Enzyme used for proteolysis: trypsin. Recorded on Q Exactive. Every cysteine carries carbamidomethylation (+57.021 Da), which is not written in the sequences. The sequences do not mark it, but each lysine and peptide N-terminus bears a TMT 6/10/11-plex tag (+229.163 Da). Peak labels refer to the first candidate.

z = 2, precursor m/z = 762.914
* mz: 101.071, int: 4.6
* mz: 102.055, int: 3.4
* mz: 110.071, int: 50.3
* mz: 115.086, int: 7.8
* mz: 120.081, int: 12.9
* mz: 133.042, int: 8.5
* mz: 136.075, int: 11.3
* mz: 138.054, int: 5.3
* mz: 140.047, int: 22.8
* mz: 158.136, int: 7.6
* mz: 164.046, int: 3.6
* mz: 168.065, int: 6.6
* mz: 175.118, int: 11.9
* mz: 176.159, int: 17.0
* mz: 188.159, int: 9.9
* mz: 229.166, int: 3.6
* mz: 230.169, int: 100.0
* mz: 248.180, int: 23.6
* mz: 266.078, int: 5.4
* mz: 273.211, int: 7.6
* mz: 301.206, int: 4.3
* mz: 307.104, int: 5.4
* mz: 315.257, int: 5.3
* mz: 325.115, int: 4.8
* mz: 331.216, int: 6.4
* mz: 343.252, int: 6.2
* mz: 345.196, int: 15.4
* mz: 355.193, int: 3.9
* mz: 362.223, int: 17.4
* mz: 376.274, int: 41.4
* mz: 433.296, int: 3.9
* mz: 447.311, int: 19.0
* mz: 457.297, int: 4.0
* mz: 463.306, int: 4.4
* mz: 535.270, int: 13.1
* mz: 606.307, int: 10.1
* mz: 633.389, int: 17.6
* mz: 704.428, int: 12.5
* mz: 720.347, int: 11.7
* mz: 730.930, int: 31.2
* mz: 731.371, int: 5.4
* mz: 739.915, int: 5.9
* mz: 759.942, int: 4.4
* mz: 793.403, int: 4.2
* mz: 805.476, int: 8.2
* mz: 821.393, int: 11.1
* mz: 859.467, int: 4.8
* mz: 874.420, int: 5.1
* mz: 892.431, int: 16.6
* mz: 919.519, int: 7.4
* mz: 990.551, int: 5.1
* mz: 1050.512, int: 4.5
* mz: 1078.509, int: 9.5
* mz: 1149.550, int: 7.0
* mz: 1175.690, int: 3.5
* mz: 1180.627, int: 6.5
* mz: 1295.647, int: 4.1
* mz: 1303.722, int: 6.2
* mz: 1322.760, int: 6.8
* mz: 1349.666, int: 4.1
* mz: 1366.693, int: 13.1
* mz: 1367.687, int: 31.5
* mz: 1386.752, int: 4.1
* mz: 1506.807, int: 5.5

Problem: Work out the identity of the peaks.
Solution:
230.17: cleaved tag
376.27: y1
447.31: y2
633.39: y3
892.43: b6
345.20: b1
535.27: b2
704.43: y4
720.35: b4
821.39: b5
606.31: b3
1078.51: b7
805.48: y5
919.52: y6
1149.55: b8
1180.63: y8
990.55: y7
874.42: b6-18
1050.51: a7
793.40: a5

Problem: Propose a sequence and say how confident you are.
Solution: DW[Trp->Kynurenin]ANTAWAK (prob. 0.90)

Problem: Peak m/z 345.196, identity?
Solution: You are looking at b1 at m/z 345.196, which corresponds to the first residue (D), charge 1+.